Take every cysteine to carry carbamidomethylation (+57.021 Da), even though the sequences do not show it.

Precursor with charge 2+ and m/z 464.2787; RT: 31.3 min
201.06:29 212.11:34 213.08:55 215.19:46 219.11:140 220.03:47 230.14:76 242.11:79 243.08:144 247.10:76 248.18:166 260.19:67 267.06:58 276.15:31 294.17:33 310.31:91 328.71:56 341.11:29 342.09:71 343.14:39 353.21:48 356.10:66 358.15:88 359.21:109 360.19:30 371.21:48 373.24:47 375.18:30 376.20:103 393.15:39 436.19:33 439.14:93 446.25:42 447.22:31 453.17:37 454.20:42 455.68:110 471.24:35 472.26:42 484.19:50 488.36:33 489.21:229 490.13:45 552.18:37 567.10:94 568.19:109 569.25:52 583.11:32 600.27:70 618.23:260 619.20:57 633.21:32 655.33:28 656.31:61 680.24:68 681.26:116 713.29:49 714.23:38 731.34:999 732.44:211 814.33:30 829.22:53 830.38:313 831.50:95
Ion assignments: 230.14: y2-H2O, 248.18: y2, 358.15: y3-H2O, 376.20: y3, 439.14: b4, 471.24: y4-H2O, 489.21: y4, 490.13: y4 M+1, 552.18: b5, 600.27: y5-H2O, 618.23: y5, 619.20: y5 M+1, 680.24: b6, 713.29: y6-H2O, 731.34: y6, 732.44: y6 M+1, 830.38: y7, 831.50: y7 M+1
Proposed peptide: PVIELQTK, 99%
Modified residues: none; Formula: C42H74N10O13; Intensity explained: 53%; Bonds covered: 6 of 7; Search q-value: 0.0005; Protein: Acetyl-coenzyme A carboxylase carboxyl transferase subunit alpha (accA, O34847); Neutral mass: 926.543 Da; Order taken from the database: T7-K8

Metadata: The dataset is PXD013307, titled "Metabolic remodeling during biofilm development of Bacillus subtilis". organism=Bacillus subtilis subsp. subtilis NCIB 3610 = ATCC 6051 = DSM 10. Sample details: strain: NCIB 3610; material: pellicle biofilm cells; time: 32 h. The digest was prepared with trypsin. Fragmentation used: HCD. Low-resolution MS/MS; allow 0.5 m/z on fragment masses.